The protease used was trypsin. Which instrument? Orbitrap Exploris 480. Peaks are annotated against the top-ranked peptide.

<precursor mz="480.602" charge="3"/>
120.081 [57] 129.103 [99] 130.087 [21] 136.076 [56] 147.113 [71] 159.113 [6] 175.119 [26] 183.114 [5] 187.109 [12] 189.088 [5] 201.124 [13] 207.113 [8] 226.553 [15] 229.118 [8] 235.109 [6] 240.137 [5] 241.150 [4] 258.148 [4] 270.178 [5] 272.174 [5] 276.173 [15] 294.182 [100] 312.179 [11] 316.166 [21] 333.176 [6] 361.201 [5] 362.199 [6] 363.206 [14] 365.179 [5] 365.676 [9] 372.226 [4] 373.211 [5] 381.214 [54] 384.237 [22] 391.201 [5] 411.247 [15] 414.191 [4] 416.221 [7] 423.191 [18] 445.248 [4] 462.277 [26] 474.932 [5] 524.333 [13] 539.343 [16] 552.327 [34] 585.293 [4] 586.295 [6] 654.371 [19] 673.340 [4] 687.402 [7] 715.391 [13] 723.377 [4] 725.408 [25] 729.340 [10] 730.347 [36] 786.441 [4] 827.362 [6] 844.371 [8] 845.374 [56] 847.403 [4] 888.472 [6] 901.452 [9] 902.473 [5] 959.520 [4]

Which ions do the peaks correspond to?
Y immonium at 136.076; y1 at 175.119; b5++ at 241.150; y4++ at 270.178; y2 at 312.179; y6++ at 363.206; b4 at 384.237; y3 at 411.247; parent-NH3+++ at 474.932; a6 at 524.333; y4 at 539.343; b6 at 552.327; y5 at 654.371; b7 at 715.391; y6 at 725.408; y7 at 888.472; b9 at 901.452

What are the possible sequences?
- RGIGPAYADKVHR | 99%

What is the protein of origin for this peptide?
Adenylosuccinate synthetase (purA, H9UDX1), residues 130 to 142.

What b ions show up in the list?
b4, b5, b6, b7 and b9.

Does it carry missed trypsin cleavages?
The missed-cleavage count is 2, with no cut after R1 and K10.

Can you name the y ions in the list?
y1, y2, y3, y4, y5, y6 and y7.